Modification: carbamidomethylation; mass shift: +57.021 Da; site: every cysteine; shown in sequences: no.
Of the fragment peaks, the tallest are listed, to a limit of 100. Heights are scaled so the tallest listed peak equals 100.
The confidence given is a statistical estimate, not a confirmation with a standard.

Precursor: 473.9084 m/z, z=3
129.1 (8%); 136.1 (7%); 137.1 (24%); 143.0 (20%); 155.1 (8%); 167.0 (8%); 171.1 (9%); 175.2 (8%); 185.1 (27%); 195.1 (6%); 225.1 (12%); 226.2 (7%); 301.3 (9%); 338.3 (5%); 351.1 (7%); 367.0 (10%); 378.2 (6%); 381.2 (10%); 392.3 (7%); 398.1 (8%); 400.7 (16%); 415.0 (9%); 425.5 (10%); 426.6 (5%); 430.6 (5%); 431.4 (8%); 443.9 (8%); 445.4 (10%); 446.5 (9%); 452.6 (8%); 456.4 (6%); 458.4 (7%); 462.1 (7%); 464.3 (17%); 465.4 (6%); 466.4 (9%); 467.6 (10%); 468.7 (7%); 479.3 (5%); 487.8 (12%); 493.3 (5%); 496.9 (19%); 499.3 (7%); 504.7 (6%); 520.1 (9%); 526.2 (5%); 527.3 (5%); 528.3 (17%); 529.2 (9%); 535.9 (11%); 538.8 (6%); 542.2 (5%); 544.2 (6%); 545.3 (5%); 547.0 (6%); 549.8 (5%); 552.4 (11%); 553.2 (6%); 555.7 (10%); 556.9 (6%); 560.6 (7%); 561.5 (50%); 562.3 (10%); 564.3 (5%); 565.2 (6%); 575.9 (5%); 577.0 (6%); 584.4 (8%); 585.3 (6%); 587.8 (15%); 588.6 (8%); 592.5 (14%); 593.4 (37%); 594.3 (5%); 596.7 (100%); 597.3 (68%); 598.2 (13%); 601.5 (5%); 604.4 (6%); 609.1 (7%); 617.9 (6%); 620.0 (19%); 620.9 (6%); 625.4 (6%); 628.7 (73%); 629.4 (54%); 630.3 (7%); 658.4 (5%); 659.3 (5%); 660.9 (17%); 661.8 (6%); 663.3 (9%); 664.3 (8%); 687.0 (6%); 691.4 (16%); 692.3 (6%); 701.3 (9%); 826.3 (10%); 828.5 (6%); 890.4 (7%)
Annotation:
185.1 y1+ +R(+10)
445.4 y3+ +LM(ox)
592.5 y4+ +M(ox)
625.4 y9++
660.9 y10++ +A
171.1 b2+ +VA
466.4 b4+ +ER(+10)
691.4 b6+ +PQ
828.5 b7+ +H
415.0 b7++
535.9 b9-H2O++
692.3 b6+ isotope
Leading candidate: VAER(+10)PQHM(ox)LM(ox)R(+10) [99%]
Formula: C45[13C]12H98N12[15N]8O17S2; Precursor mass error: +0.6 ppm; Intensity explained: 12%; Bonds covered: 7 of 10; Source protein: Ribonucleoside-diphosphate reductase large subunit (RRM1, P23921); Residues: 163-173; Species: Homo sapiens; Order taken from the database: E3-R4, P5-Q6, L9-M10

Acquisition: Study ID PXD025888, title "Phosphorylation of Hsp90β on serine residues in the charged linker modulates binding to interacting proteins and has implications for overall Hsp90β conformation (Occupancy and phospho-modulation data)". Taxon: Homo sapiens. What were the spectra measured on? Orbitrap Fusion. MS2 resolution: low (0.5 m/z tolerance).